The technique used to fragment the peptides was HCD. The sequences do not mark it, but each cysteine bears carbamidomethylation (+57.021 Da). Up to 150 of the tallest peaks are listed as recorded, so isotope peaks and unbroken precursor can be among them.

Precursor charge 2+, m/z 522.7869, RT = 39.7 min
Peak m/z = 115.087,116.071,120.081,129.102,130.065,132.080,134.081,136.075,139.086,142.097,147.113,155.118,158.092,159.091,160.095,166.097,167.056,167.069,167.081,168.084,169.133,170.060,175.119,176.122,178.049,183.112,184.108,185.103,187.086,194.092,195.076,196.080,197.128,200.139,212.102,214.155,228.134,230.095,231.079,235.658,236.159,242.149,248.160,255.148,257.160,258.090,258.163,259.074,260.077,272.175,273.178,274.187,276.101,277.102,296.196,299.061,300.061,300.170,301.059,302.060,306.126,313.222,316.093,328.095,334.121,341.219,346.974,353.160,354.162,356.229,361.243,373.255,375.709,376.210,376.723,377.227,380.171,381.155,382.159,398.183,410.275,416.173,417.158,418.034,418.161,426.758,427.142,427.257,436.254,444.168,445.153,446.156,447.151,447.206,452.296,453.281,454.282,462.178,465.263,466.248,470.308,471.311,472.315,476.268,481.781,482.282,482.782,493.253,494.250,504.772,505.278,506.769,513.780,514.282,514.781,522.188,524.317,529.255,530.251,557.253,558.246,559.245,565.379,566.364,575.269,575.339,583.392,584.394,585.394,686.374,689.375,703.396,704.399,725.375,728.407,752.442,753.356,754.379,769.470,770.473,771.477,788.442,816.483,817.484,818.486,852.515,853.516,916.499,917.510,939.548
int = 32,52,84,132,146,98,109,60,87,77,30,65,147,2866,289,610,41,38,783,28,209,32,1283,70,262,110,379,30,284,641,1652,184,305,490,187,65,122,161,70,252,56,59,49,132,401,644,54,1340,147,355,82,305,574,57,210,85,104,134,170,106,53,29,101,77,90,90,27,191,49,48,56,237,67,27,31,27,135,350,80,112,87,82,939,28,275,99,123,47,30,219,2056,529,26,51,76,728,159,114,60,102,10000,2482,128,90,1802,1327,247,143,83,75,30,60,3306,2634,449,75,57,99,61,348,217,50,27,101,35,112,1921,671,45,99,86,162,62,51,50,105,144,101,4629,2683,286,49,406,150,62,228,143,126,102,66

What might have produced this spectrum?
QM(+15.99)WLPVVR 99%

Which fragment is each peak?
175.119,y1+
274.187,y2+
373.255,y3+
470.308,y4+
235.658,y4++
583.392,y5+
769.470,y6+
916.499,y7+
276.101,b2+
462.178,b3+
575.269,b4+
158.092,y1-NH3+
257.160,y2-NH3+
356.229,y3-NH3+
452.296,y4-H2O+
453.281,y4-NH3+
566.364,y5-NH3+
752.442,y6-NH3+
376.723,y6-NH3++
212.102,b2-CH4SO+
258.090,b2-H2O+
259.074,b2-NH3+
398.183,b3-CH4SO+
444.168,b3-H2O+
445.153,b3-NH3+
557.253,b4-H2O+
513.780,p-H2O++
169.133,internal-PV-CO
197.128,internal-PV
272.175,internal-WL-CO
296.196,internal-PVV
300.170,internal-WL
306.126,internal-M(+15.99)W-CO
334.121,internal-M(+15.99)W
447.206,internal-M(+15.99)WL
159.091,imm. W
160.095,imm. W isotope
176.122,y1+ isotope
236.159,y4++ isotope
258.163,y2-NH3+ isotope
260.077,b2-NH3+ isotope
273.178,internal-WL-CO isotope
277.102,b2+ isotope
377.227,y6-NH3++ isotope
446.156,b3-NH3+ isotope
454.282,y4-NH3+ isotope
471.311,y4+ isotope
472.315,y4+ 2nd isotope
514.282,p-H2O++ isotope
514.781,p-H2O++ 2nd isotope
584.394,y5+ isotope
585.394,y5+ 2nd isotope
770.473,y6+ isotope
771.477,y6+ 2nd isotope
917.510,y7+ isotope

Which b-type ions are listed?
b2, b3 and b4.